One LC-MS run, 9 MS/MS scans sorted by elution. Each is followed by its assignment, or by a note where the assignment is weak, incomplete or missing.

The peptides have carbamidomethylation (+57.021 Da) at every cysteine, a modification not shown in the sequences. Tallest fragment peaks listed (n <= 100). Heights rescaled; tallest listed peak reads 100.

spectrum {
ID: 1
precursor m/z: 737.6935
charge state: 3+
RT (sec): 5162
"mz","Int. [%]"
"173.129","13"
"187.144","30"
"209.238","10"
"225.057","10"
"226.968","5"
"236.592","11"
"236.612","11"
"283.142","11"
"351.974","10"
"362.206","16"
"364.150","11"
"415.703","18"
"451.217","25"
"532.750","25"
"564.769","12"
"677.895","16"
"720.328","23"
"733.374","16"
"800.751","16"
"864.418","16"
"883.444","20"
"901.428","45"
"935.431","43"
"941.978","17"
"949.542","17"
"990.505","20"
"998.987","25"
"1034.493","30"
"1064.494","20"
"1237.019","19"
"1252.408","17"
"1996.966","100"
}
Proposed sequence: RM[Oxidation]QAAGAQAYLVNTGWN[Deamidated]GTGK, probable, 85%
Monoisotopic mass: 2210.0539 Da
What each peak is: y4+ = 362.206, b8++ = 415.703, b9++ = 451.217, b10++ = 532.750, y7+ = 720.328, b9+ = 901.428, y9+ = 935.431, y10+ = 1034.493, b10+ = 1064.494

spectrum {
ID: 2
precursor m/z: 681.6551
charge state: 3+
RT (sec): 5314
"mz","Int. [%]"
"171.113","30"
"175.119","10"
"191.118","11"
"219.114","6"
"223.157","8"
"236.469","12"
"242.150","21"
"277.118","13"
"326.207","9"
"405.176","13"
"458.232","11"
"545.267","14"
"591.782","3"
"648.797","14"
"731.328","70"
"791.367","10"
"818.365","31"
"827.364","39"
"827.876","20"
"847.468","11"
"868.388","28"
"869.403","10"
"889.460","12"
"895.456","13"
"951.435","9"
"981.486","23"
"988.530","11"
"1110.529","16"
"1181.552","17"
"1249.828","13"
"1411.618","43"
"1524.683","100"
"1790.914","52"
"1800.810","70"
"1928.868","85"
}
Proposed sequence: IGAFEIDDAELHGESPGER as its M+1 isotope, secure, 99%
Monoisotopic mass: 2040.9389 Da
What each peak is: b2+ = 171.113, y1+ = 175.119, internal-AF-CO = 191.118, internal-AF = 219.114, b3+ = 242.150, internal-FE = 277.118, internal-GAFE = 405.176, y4+ = 458.232, y5+ = 545.267, y12++ = 648.797, y7+ = 731.328, y15-H2O++ = 818.365, y15++ = 827.364, y8+ = 868.388, y9+ = 981.486, y10+ = 1110.529, y11+ = 1181.552, y13+ = 1411.618, y14+ = 1524.683, y16+ = 1800.810, y18+ = 1928.868

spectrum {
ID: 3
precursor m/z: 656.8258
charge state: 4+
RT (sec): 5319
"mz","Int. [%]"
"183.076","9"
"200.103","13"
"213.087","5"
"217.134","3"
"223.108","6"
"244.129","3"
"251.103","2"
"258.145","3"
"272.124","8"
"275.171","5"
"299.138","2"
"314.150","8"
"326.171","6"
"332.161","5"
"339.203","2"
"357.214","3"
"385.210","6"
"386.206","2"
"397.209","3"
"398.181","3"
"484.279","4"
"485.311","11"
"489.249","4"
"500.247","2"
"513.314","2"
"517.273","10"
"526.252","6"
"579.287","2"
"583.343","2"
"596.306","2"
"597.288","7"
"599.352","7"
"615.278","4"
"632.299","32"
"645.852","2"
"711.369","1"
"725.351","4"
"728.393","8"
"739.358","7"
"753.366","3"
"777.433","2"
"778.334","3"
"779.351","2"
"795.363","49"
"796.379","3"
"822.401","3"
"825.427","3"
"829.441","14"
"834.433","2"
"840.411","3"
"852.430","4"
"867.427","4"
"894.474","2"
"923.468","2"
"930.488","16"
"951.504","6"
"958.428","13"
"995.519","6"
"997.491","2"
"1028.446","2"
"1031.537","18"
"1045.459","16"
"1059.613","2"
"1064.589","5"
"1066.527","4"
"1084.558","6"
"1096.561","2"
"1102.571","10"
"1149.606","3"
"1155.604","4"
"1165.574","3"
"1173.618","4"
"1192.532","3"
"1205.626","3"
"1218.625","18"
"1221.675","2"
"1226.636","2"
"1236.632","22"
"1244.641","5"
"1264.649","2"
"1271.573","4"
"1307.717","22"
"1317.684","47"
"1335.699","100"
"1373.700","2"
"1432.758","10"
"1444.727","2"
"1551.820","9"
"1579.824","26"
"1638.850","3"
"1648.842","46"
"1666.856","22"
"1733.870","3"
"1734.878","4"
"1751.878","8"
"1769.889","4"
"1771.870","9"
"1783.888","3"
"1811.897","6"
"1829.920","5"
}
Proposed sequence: N[Deamidated]GVIVVGHRESSVPFSYYDNQQK, secure, 99%
Monoisotopic mass: 2623.2667 Da
What each peak is: internal-SY-CO = 223.108, a3+ = 244.129, internal-SY = 251.103, y2-NH3+ = 258.145, b3+ = 272.124, y2+ = 275.171, internal-PFS-H2O = 314.150, internal-PFS = 332.161, a4+ = 357.214, b4+ = 385.210, y3-NH3+ = 386.206, y6++ = 398.181, b5+ = 484.279, y4-NH3+ = 500.247, y4+ = 517.273, b6+ = 583.343, y5-NH3+ = 615.278, y5+ = 632.299, b8+ = 777.433, y6-NH3+ = 778.334, y6+ = 795.363, b16-NH3++ = 825.427, y7+ = 958.428, y8+ = 1045.459, b11+ = 1149.606, y9+ = 1192.532, b12-H2O+ = 1218.625, b12+ = 1236.632, y10-H2O+ = 1271.573, b13-H2O+ = 1317.684, b13+ = 1335.699, b14+ = 1432.758, a15+ = 1551.820, b15+ = 1579.824, b16-H2O+ = 1648.842, b16+ = 1666.856, b17-H2O+ = 1811.897, b17+ = 1829.920

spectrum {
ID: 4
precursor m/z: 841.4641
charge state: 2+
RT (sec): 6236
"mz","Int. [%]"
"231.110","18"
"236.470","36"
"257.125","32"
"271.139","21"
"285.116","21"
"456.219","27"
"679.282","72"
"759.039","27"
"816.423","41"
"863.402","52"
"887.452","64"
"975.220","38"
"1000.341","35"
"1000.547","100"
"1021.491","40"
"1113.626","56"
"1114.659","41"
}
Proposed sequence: AQGAQLILAN[Deamidated]GLNLER, uncertain, 60%; AQGAQLILANGLN[Deamidated]LER, outside chance, 20%
What each peak is for the leading candidate: b3+ = 257.125, b5+ = 456.219, y7+ = 816.423, y8+ = 887.452, y9+ = 1000.547, y10+ = 1113.626

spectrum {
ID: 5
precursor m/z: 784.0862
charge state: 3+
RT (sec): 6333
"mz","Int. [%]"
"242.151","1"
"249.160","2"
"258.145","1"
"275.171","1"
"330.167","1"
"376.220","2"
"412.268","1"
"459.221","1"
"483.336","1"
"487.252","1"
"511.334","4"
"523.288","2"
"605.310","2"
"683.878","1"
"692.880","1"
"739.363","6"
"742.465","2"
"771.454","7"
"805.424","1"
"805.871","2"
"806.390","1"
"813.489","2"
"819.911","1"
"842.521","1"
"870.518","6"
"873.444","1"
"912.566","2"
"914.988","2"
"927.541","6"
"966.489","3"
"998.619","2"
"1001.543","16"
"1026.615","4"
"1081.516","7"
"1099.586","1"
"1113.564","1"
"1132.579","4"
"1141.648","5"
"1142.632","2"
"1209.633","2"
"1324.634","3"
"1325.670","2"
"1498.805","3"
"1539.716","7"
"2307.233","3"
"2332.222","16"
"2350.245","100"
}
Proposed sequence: [Carbamyl]-IVRVPYVGVDKDNLSEFTQK, probable, 85%
Monoisotopic mass: 2349.2329 Da
What each peak is: y2-NH3+ = 258.145, y2+ = 275.171, internal-LSE = 330.167, y3+ = 376.220, b3+ = 412.268, b4+ = 511.334, y4+ = 523.288, y10++ = 605.310, b12-H2O++ = 683.878, b12++ = 692.880, y6+ = 739.363, b6+ = 771.454, a7+ = 842.521, b7+ = 870.518, b8+ = 927.541, y8+ = 966.489, a9+ = 998.619, b9+ = 1026.615, y9+ = 1081.516, b10+ = 1141.648, y11+ = 1324.634, b13+ = 1498.805, parent+ = 2350.245

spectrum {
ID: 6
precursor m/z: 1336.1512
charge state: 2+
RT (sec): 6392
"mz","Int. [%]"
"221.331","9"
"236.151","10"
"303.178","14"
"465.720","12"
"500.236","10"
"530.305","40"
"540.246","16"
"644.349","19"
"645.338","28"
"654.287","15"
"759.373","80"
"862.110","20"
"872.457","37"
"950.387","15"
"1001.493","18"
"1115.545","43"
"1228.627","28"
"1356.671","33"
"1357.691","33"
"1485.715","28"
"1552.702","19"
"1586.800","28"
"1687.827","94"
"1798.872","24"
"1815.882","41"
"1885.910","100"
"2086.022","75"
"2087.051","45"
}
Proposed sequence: NANDGISIAQTTEGALNEINN[Deamidated]NLQR, favoured, 70%; NANDGISIAQTTEGALNEIN[Deamidated]NNLQR, outside chance, 25%
What each peak is for the leading candidate: y2+ = 303.178, y4+ = 530.305, y5+ = 645.338, b7-H2O+ = 654.287, y6+ = 759.373, y7+ = 872.457, y8+ = 1001.493, y9+ = 1115.545, y10+ = 1228.627, y12+ = 1356.671, y13+ = 1485.715, y15+ = 1687.827, y16-NH3+ = 1798.872, y16+ = 1815.882, y19+ = 2087.051

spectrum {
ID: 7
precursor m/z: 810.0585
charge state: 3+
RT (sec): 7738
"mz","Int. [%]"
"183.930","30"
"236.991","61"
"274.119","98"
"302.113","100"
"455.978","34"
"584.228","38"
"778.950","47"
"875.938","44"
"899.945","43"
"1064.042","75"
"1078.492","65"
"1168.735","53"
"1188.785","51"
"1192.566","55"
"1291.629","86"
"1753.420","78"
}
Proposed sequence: DWYTLMNVIVNGSASEADSARK as its M+1 isotope, uncertain, 55%; DWYTLMN[Deamidated]VIVNGSASEADSARK, outside chance, 5%
What each peak is for the leading candidate: a2+ = 274.119, b2+ = 302.113, y11+ = 1078.492, y12+ = 1192.566, y13+ = 1291.629

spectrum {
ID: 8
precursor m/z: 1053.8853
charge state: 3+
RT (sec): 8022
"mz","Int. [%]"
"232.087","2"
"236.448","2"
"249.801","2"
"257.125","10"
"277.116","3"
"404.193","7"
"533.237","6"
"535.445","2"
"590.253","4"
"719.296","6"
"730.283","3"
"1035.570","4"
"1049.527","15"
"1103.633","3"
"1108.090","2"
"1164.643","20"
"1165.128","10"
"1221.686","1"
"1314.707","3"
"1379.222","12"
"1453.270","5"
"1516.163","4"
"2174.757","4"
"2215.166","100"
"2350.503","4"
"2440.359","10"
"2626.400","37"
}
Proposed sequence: [Carbamyl]-AAAFEGELIPASQIDRLATLPTYEEAIAR, outside chance, 35%
What each peak is: b3+ = 257.125, internal-FE = 277.116, b4+ = 404.193, b5+ = 533.237, b6+ = 590.253, b7+ = 719.296, y9+ = 1049.527, y20++ = 1108.090, y21++ = 1164.643, y20+ = 2215.166

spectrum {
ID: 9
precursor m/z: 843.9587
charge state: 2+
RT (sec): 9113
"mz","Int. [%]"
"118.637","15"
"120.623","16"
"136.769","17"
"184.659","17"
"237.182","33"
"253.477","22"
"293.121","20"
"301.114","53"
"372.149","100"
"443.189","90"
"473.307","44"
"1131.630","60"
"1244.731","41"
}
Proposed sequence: [Carbamyl]-GAEAALTALEMINVLK, uncertain, 40%
What each peak is: b3+ = 301.114, b4+ = 372.149, b5+ = 443.189, y4+ = 473.307, y10+ = 1131.630, y11+ = 1244.731

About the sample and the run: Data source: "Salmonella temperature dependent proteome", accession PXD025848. Species sampled: Salmonella enterica subsp. enterica serovar Typhimurium str. 14028S. The study examines how Salmonella Typhimurium adapts its proteome to growth outside the host, combining nutrient-rich (LB) or minimal (PCN) medium with growth temperatures from 8 °C to 37 °C. Whole-cell lysates of wild-type cultures at late-log phase were analysed by label-free quantification, with three biological replicates per condition. Each lower temperature was compared with 37 °C in the same medium. The sample: strain: 14028s (NCTC 12023); genotype: wild type; material: whole cell lysate; treatment: growth temperature 20 °C; medium: LB medium. Proteins were subjected to digestion with trypsin. Measurements were performed with Q Exactive as the instrument.